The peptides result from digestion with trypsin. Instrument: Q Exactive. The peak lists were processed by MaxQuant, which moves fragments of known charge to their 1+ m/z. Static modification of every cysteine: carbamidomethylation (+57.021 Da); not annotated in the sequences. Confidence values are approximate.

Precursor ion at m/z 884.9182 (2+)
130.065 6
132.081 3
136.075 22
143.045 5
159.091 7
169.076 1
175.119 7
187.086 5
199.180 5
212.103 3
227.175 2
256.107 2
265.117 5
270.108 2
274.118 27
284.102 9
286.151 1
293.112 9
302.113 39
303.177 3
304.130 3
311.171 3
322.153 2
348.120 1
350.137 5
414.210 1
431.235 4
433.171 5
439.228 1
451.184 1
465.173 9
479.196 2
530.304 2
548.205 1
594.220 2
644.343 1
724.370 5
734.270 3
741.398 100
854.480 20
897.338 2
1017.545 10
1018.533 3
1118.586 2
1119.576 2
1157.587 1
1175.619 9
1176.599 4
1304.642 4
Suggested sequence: DWYEGTYIPNVQQR
Probability correct: 99%
Other contenders: none found
Modifications: none; Error: +0.1 ppm; Bonds covered: 12 of 13; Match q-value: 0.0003; Precursor neutral mass: 1767.822 Da
What each peak is:
175.119 → y1 +R
303.177 → y2 +Q
431.235 → y3 +Q
530.304 → y4 +V
644.343 → y5 +N
741.398 → y6 +P
854.480 → y7 +I
1017.545 → y8 +Y
1118.586 → y9 +T
1175.619 → y10 +G
1304.642 → y11 +E
302.113 → b2 +DW
465.173 → b3 +Y
594.220 → b4 +E
286.151 → y2-NH3
414.210 → y3-NH3
724.370 → y6-NH3
284.102 → b2-H2O
734.270 → b6-H2O
897.338 → b7-H2O
274.118 → a2
212.103 → int. PN
265.117 → int. TY
293.112 → int. YE
311.171 → int. PNV
439.228 → int. PNVQ
451.184 → int. YEGT
136.075 → Y immonium
159.091 → W immonium